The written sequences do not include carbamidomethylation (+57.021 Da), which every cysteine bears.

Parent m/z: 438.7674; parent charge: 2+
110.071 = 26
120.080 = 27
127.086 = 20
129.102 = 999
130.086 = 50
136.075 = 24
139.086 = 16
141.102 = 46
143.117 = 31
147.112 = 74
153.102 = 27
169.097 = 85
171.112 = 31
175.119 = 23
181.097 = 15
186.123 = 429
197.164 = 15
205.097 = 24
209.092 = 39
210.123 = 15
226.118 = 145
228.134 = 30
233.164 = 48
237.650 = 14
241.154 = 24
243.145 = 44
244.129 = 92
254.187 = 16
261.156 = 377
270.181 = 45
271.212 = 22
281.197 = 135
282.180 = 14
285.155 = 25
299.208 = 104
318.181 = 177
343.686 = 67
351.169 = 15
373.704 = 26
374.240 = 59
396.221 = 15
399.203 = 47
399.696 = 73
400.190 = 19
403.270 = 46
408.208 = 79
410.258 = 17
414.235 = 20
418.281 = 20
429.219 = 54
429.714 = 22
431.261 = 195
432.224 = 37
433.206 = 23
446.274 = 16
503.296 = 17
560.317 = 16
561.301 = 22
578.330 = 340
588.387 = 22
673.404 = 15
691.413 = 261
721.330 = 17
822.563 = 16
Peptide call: GKIFGINK
How sure: almost certain, 99%
Mods: none
Formula: C41H69N11O10
Calculated mass: 875.5229 Da
Mass error: -3.0 ppm
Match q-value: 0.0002
Protein: Efflux transporter, RND family, MFP subunit (Fjoh_3345, A5FEL1)
Residues: 279-286
Organism: Flavobacterium johnsoniae
Explained peaks: y1 at 147.112; y2 at 261.156; y3 at 374.240; y4 at 431.261; y5 at 578.330; y6 at 691.413; y7^2 at 410.258; b2 at 186.123; b3 at 299.208; b4 at 446.274; b5 at 503.296; y1-H2O at 129.102; y1-NH3 at 130.086; y2-NH3 at 244.129; y4-NH3 at 414.235; y5-NH3 at 561.301; b2-NH3 at 169.097; b3-H2O at 281.197; b3-NH3 at 282.180; b5-H2O^2 at 243.145; a3 at 271.212; a4 at 418.281; int GI-CO at 143.117; int GI at 171.112; int FG at 205.097; int IN at 228.134; int GIN at 285.155; int IFG at 318.181; int FGIN at 432.224; imm. F at 120.080

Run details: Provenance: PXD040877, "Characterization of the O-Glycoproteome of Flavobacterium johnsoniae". Species: Flavobacterium johnsoniae UW101. Sample details: strain: UW101; extract: SDS-PAGE gel bands, trypsin digest. Digest: trypsin. The peptides were measured on Orbitrap Fusion Lumos.